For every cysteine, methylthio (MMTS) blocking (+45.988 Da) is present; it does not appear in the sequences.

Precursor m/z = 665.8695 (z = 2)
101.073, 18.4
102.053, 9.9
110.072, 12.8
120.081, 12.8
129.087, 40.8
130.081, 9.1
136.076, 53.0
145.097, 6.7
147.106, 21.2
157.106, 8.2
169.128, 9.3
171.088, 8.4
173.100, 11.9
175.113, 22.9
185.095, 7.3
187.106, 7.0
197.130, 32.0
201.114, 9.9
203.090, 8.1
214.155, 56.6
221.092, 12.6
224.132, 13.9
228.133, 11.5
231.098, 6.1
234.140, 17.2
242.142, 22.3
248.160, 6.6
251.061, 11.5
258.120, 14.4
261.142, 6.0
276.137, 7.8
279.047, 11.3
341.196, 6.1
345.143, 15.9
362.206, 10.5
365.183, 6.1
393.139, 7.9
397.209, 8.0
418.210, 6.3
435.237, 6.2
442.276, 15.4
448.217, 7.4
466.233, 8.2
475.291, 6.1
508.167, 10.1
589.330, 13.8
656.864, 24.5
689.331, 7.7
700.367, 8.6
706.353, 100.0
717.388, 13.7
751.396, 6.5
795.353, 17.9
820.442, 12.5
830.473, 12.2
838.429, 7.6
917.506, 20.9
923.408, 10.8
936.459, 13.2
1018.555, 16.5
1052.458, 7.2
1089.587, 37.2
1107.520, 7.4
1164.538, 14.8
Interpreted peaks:
234.14,y2 +SK
362.21,y3 +Q
475.29,y4 +L
589.33,y5 +N
717.39,y6 +Q
830.47,y7 +L
917.51,y8 +S
1018.56,y9 +T
1089.59,y10 +A
700.37,y6-NH3
397.21,b4-NH3
838.43,b8-H2O
214.16,a2
656.86,prec-H2O^2
Candidates: {"QIATSLQNLQSK": 0.99}
Modified residues: none; Formula: C56H99N17O20; Monoisotopic mass: 1329.7252 Da; Error: -0.6 ppm; Intensity explained: 26%; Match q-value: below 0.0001; From protein: Vinculin (VCL, P12003); Residues: 465-476

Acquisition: Biological source: Gallus gallus. Sample details: strain: specific-pathogen-free White Leghorn; material: spleen; time: 4 days post-infection. Proteolysis was carried out with trypsin. Acquired on Q Exactive.